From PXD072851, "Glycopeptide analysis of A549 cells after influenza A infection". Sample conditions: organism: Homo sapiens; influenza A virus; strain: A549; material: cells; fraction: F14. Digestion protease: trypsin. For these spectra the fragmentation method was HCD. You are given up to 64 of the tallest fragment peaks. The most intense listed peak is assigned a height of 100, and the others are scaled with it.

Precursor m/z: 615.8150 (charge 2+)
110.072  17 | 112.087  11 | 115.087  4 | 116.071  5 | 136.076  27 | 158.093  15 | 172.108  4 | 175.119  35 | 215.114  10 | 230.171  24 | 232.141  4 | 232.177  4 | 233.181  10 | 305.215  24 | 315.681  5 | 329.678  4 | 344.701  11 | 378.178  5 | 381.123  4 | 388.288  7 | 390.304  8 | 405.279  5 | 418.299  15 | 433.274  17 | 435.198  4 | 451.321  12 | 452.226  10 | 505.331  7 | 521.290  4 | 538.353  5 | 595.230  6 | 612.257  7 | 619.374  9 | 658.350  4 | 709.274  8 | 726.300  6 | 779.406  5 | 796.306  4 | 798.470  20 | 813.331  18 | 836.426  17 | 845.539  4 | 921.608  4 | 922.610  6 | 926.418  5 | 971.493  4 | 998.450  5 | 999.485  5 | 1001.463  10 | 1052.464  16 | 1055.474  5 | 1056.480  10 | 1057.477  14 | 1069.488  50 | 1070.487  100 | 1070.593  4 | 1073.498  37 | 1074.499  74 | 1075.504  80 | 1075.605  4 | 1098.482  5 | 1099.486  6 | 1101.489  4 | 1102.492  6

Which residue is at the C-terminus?
Arginine, R.

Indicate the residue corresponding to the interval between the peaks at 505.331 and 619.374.
Here the gap is 114.043, a match for asparagine (N) with its residue mass of 114.043.

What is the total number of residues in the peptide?
8 residues.

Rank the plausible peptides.
(+304.21)-LSNC(+57.02)GYGR
Confidence: very high, 99%
Alternatives: none

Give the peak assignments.
y1 175.119; Y immonium 136.076; cleaved tag 305.215; y7 813.331; b5 836.426; y1-NH3 158.093; b1 418.299; R-NH3 immonium 112.087; y2-NH3 215.114; y4 452.226; b3 619.374; y6-NH3 709.274; a1 390.304; b2 505.331; y5 612.257; y6 726.300; y5-NH3 595.230; y3-NH3 378.178; b6 999.485; b4 779.406; y2 232.141; a6 971.493; C(+57.02)GY internal 381.123; y7-NH3 796.306; y4-NH3 435.198